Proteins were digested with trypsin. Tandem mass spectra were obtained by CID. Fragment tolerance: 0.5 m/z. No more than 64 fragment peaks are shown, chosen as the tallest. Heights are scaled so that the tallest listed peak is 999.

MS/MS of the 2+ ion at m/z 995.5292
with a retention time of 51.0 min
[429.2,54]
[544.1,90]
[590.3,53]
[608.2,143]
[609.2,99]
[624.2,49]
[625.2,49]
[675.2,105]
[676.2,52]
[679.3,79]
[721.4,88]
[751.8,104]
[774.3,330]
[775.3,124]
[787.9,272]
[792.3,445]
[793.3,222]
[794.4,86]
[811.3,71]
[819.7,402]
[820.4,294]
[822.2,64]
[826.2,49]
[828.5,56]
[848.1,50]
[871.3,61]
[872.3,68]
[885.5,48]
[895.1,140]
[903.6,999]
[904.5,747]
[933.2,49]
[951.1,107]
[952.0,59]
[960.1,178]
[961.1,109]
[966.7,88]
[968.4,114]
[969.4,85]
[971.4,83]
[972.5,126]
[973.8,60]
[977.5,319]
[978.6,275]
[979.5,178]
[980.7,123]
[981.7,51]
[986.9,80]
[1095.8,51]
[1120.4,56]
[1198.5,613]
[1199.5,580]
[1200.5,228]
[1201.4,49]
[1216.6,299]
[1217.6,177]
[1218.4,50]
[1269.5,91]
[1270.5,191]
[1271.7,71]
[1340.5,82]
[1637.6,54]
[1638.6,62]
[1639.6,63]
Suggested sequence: ALPAPAEAAPETPAAAETALK 0.90
Mods: none
Share of listed intensity explained: 49%
Backbone bonds with an ion: 7 of 20
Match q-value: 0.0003
Assignments: y(19)++ 903.6 | y(12) 1198.5 | y(12) 13C 1199.5 | b(9) 792.3 | y(17)++ 819.7 | y(8) 774.3 | b(13) 1216.6 | b(9) 13C 793.3 | y(20)++ 960.1 | b(13) 13C 1217.6 | y(10) 972.5 | y(8) 13C 775.3 | y(20)-H2O++ 951.1 | y(13) 1269.5 | y(5)-NH3 544.1 | b(8) 721.4 | y(14) or b(15)-H2O 1340.5 | b(10)-NH3 872.3